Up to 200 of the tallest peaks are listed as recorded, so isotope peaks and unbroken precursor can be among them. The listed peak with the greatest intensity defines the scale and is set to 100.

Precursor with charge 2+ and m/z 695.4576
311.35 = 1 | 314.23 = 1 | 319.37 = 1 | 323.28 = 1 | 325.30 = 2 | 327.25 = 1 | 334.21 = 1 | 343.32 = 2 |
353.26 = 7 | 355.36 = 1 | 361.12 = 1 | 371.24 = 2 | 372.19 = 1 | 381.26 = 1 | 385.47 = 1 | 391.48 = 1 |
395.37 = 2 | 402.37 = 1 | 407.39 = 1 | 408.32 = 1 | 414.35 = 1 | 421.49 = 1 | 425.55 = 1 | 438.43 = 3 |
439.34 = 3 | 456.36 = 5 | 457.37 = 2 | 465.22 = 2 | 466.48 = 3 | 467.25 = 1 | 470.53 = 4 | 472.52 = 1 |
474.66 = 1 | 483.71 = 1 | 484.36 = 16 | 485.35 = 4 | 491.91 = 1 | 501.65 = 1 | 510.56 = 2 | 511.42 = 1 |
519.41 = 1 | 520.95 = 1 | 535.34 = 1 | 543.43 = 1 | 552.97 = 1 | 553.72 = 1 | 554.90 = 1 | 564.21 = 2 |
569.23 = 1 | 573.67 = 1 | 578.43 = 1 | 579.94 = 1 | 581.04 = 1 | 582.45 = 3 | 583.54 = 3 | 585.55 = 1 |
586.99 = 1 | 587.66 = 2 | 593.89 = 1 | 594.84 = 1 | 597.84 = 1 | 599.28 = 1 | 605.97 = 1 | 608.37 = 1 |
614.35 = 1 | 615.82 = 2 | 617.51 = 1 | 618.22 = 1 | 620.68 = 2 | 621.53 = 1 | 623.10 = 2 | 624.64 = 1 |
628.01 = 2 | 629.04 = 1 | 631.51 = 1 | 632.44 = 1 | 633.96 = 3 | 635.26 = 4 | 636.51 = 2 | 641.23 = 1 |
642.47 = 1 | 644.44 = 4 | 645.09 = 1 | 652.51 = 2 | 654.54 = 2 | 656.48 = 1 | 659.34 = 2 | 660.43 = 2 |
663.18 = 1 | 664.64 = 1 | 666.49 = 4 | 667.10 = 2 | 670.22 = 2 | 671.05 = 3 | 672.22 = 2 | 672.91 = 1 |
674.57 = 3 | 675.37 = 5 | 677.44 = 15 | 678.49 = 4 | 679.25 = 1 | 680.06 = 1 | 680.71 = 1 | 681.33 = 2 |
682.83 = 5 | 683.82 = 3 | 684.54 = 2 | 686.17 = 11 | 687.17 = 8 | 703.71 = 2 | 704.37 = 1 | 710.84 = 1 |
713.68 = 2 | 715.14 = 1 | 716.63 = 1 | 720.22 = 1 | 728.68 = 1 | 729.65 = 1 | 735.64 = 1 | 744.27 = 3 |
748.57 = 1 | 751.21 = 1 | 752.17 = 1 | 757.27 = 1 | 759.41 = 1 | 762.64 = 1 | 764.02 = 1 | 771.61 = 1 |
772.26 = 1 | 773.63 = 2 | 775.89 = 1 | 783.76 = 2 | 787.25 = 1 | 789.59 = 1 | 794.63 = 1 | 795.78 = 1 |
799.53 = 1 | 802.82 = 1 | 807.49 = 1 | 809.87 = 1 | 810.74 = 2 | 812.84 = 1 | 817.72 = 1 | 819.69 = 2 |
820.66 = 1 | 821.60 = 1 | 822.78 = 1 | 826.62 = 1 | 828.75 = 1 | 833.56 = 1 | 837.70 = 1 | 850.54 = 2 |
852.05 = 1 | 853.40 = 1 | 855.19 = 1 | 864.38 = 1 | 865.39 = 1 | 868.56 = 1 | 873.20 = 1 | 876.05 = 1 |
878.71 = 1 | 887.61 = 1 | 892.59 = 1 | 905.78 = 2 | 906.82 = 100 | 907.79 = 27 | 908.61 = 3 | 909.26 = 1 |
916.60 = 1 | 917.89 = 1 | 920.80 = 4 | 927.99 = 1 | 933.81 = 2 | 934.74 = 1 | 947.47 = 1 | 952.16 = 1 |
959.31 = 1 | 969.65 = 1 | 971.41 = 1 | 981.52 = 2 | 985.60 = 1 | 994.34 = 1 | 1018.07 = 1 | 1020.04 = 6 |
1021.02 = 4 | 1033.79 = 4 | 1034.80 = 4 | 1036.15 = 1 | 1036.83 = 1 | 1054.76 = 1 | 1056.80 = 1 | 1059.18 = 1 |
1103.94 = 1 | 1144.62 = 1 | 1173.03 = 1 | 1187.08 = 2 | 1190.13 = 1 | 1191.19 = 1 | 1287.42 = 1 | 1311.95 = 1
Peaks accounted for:
353.26	b4-H2O
371.24	b4
372.19	b4 isotope
456.36	a5
466.48	b5-H2O
470.53	y4
484.36	b5
485.35	b5 isotope
510.56	y9^2+
583.54	y5
686.17	prec-H2O^2+
906.82	y8
907.79	y8 isotope
920.80	b9
Rank 1: EAGLIPILLPLLK, 0.90
Mods: none
Calculated monoisotopic mass: 1388.9007 Da
Intensity explained: 41%
Backbone bonds with an ion: 4 of 12
Stretches of unproven order: E1-L4, P6-L8, P10-K13

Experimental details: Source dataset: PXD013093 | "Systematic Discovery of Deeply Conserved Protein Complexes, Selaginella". The sample is from Selaginella moellendorffii. Cleavage enzyme: trypsin. Mass spectrometer used: Orbitrap Fusion Lumos. The fragment scans are low resolution (about ±0.5 m/z).